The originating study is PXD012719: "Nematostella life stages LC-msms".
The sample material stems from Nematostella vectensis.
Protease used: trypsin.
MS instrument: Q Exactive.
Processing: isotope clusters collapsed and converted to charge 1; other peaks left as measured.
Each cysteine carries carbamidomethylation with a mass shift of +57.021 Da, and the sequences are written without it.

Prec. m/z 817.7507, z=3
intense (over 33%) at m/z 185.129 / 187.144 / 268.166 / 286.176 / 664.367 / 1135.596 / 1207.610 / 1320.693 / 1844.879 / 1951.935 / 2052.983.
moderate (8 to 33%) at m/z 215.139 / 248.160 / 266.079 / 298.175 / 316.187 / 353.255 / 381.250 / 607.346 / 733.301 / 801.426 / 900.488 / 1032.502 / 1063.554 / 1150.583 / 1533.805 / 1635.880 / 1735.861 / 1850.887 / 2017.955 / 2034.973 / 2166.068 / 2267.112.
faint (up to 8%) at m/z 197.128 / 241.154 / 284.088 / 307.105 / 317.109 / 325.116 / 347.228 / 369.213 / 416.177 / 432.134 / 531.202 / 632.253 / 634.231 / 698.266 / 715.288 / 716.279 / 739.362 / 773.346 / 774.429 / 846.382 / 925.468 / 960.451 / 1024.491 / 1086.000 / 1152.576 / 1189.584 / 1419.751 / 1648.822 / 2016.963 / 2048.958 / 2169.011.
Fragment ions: [(185.13, "b(2)"), (187.14, "int(IT-CO)"), (197.13, "int(IT-H2O)"), (215.14, "int(IT)"), (248.16, "y(2)"), (268.17, "b(3)-H2O"), (286.18, "b(3)"), (298.18, "int(TIT-H2O)"), (316.19, "int(TIT)"), (317.11, "int(SDN)"), (347.23, "y(3)"), (381.25, "b(4)-H2O"), (416.18, "int(SDNV)"), (432.13, "int(DSDN)"), (607.35, "y(5)"), (664.37, "y(6)"), (801.43, "y(7)"), (900.49, "y(8)"), (1063.55, "y(9)"), (1150.58, "y(10)"), (1189.58, "y(11)-H2O"), (1207.61, "y(11)"), (1320.69, "y(12)"), (1419.75, "y(13)"), (1533.81, "y(14)"), (1648.82, "y(15)"), (1735.86, "y(16)"), (1844.88, "b(18)"), (1850.89, "y(17)"), (1951.94, "y(18)"), (2034.97, "y(19)-H2O"), (2052.98, "y(19)"), (2166.07, "y(20)"), (2267.11, "y(21)")]
Potential peptides:
1. AITITTDSDNVIGSYVHGPYVTK - 0.99
Calculated monoisotopic mass: 2450.2329 Da | Error: -1.1 ppm | Organism: Nematostella vectensis | Neutral mass: 2450.230 Da | Residues the ladder does not order: A1-I2, P19-Y20, T22-K23